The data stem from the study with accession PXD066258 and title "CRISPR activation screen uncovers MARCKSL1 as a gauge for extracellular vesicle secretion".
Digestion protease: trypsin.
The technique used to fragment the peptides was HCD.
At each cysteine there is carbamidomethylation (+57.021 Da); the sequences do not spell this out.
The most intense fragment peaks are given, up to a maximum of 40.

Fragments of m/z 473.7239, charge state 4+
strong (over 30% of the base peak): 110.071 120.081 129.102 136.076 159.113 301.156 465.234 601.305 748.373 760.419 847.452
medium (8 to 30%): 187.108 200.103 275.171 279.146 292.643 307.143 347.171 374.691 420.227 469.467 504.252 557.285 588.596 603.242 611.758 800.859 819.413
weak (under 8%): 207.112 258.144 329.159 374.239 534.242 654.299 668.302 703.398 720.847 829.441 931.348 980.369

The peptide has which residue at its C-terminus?
Lysine, written K.

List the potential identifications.
KYCQRPCDNLHLCK
Estimated confidence: 99%
Other possibilities: none found

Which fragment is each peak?
110.071: immonium H, 129.102: y1-H2O, 136.076: immonium Y, 279.146: y4++, 307.143: y2, 420.227: y3, 469.467: prec-NH3++++, 534.242: y12+++, 557.285: y4, 588.596: y13+++, 603.242: b9-NH3++, 611.758: b9++, 668.302: b10++, 720.847: y11++, 800.859: y12++